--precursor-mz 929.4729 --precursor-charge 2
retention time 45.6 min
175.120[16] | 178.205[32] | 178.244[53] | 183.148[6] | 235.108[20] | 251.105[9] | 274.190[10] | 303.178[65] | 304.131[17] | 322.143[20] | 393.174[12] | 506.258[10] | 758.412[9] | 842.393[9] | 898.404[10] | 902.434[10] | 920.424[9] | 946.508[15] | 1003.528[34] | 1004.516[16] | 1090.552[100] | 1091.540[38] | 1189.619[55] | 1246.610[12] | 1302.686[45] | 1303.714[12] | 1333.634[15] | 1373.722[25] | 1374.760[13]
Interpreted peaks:
| m/z | ion |
|---|---|
| 175.12 | y(1) |
| 235.11 | b(2) |
| 251.11 | SY internal |
| 303.18 | y(2) |
| 304.13 | b(3)-H2O |
| 322.14 | b(3) |
| 758.41 | y(6) |
| 946.51 | y(8) |
| 1003.53 | y(9) |
| 1090.55 | y(10) |
| 1189.62 | y(11) |
| 1302.69 | y(12) |
| 1373.72 | y(13) |
Top candidate: YASYALVSGSTNILDQR
Probability correct: 0.99
Modified residues: none | Molecular formula: C81H128N22O28 | Theoretical neutral mass: 1856.9268 Da | Order not fixed by the main ion series: Y1-A2, S10-T11, N12-D15

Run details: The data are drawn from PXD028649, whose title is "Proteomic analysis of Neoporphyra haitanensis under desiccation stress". The material is from Pyropia haitanensis. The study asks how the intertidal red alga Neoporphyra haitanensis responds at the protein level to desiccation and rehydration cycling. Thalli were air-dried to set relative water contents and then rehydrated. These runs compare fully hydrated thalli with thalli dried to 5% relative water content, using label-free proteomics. Sample details: material: thalli; treatment: desiccation to 5% relative water content. Proteolysis: trypsin. These are HCD spectra acquired on Orbitrap Fusion Lumos.